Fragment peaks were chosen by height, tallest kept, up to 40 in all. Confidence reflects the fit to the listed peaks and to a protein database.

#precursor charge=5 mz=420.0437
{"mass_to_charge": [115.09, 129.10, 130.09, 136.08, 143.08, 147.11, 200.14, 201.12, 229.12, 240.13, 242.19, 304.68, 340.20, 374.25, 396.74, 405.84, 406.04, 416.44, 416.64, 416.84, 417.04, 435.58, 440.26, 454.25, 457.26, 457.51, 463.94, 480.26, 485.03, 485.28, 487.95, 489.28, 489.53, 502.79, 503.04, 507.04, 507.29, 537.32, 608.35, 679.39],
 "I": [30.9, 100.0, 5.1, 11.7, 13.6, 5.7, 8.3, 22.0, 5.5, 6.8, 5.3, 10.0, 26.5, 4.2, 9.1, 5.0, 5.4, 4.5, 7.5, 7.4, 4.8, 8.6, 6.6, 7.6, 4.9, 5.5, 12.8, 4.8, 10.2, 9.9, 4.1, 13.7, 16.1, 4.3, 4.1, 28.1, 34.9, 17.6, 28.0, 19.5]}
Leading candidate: AAKLKEKYEKDIAAYRAK
Confidence in the match: fairly confident
Alternative assignments: none close
Monoisotopic mass: 2095.1790 Da
Precursor mass error: +1.5 ppm
Matched intensity: 69%
Backbone bonds with an ion: 9 of 17
Interpreted peaks:
  115.09 a2
  129.10 y1-H2O
  130.09 y1-NH3
  136.08 imm. Y
  143.08 b2
  147.11 y1
  200.14 y2-H2O
  201.12 y2-NH3
  229.12 internal DI
  242.19 internal KL
  304.68 y5²⁺
  340.20 y6²⁺
  374.25 y3
  396.74 y7²⁺
  405.84 y17⁵⁺
  406.04 y17⁵⁺+i
  416.44 parent-H2O⁵⁺
  416.64 parent-NH3⁵⁺
  416.84 parent-NH3⁵⁺+i
  417.04 parent-NH3⁵⁺+2i
  435.58 b11³⁺
  454.25 y8²⁺
  537.32 y4
  608.35 y5
  679.39 y6

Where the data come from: Sample from Homo sapiens. Conditions of this sample: strain: K562; material: cytoplasmic fraction; extract: total protein; method: nanoLC-MS/MS Q Exactive Plus, data-dependent; fraction: unfractionated. Protease used: trypsin. Ion dissociation was performed by HCD.